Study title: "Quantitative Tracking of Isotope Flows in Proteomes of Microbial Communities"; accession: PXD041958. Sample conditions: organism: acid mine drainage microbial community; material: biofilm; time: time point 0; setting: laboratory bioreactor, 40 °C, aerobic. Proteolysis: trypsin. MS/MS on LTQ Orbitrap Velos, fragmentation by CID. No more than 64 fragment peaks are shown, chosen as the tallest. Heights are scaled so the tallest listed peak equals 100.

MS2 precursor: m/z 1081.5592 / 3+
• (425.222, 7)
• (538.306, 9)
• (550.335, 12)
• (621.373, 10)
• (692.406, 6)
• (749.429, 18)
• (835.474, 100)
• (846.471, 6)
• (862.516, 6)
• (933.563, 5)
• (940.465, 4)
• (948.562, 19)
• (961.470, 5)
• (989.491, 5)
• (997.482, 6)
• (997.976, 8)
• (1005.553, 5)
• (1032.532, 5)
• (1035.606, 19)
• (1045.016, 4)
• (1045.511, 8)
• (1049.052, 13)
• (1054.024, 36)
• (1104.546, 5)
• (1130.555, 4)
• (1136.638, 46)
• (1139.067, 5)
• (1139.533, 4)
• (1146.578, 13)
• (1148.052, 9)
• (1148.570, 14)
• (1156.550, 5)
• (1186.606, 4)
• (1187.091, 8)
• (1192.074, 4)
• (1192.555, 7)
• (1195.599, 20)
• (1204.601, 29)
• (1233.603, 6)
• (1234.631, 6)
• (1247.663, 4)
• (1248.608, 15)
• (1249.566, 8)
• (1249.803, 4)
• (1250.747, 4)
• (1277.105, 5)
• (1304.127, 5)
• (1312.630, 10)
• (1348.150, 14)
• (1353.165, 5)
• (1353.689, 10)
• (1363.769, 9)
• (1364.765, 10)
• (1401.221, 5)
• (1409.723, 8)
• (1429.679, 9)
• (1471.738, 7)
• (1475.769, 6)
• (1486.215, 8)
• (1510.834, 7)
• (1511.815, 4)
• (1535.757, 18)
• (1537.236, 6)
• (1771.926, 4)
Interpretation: ISFGKVDVDANPEVSSSFNITSIPTVIMFK (confidence 0.90)
Modifications: none | Theoretical neutral mass: 3241.6581 Da | Error: -0.7 ppm | Share of listed intensity explained: 61% | Bond coverage: 13 of 29 | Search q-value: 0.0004 | Precursor neutral mass: 3241.656 Da | Order not fixed by the main ion series: I1-V8, D9-A10, P12-V14, P24-V26, M28-K30
Annotated peaks:
835.474 → y7
1136.638 → y10
1054.024 → b20²⁺
1204.601 → b23²⁺
1195.599 → b23-H2O²⁺
948.562 → y8
1035.606 → y9
1049.052 → y19²⁺
1146.578 → b11
1364.765 → y12 isotope
1148.052 → b22²⁺
538.306 → y4
1363.769 → y12
1045.511 → b20-NH3²⁺
1409.723 → b27²⁺
997.976 → b19²⁺ isotope
1471.738 → b14
1510.834 → y13
425.222 → y3
846.471 → b8
997.482 → b19²⁺
1032.532 → b10
1104.546 → b21²⁺
1139.067 → b22-H2O²⁺
1401.221 → b27-NH3²⁺
1139.533 → b22-NH3²⁺
940.465 → b18²⁺
1045.016 → b20-H2O²⁺
1771.926 → y16